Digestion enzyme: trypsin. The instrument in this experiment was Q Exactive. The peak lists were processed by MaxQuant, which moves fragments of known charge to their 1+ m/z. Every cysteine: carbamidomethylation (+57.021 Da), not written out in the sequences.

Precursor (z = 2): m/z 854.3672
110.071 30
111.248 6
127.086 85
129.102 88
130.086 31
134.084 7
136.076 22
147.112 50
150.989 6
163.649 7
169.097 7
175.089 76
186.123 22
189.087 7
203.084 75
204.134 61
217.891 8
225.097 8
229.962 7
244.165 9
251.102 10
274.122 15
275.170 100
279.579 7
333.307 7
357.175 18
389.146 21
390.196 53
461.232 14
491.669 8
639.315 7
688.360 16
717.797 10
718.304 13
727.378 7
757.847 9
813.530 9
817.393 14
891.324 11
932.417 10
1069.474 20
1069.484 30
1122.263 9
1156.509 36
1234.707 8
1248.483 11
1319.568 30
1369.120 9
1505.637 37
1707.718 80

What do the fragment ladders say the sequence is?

Precursor at m/z 854.3672 and 2+, hence neutral mass 1706.720 Da.

y series, read from the C-terminus, beginning at water plus a proton (19.018):
y1 147.112: +128.094 = K
y2 204.134: +57.022 = G
y3 275.170: +71.036 = A
y4 390.196: +115.026 = D
y5 461.232: +71.036 = A
y7 688.360: +227.128 = a gap that fits A + R, or L/I + N, or Q + V (order open)
y8 817.393: +129.033 = E
y9 932.417: +115.024 = D
y10 1069.484: +137.067 = H
y11 1156.509: +87.025 = S
y12 1319.568: +163.059 = Y
y ion 1505.637: +186.069 = a gap that fits W, or A + D, or E + G (order open)
What is left from the last y ion to MH+: 202.09 = a gap that fits A + M, or T + T (order open)

b series (read from the N-terminus; start 1.007, a proton):
b2 203.084: +202.077 = a gap that fits A + M, or D + S, or T + T (order open)
b3 274.122: +71.038 = A
b4 389.146: +115.024 = D
b ion 891.324: +502.178 = an open gap

These singly charged ions give only part of the sequence: (202.077 Da)ADYSHDE(227.128 Da)ADAGK.

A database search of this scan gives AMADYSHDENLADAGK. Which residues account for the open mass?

202.077: AM, 202.078 by calculation
227.128: NL, 227.127 by calculation
Its calculated mass is 1706.721 Da, and the precursor gives 1706.720.

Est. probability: 99%
Assignments:
mz,ion
110.07,immonium H
129.10,y1-H2O
130.09,y1-NH3
136.08,immonium Y
147.11,y1
175.09,a2
186.12,y2-H2O
203.08,b2
204.13,y2
225.10,internal-SH
251.10,internal-YS
274.12,b3
275.17,y3
357.18,internal-ENL
389.15,b4
390.20,y4
461.23,y5
688.36,y7
717.80,y13++
718.30,y13++ isotope
817.39,y8
891.32,b8
932.42,y9
1069.48,y10
1156.51,y11
1319.57,y12
1505.64,y14
1707.72,p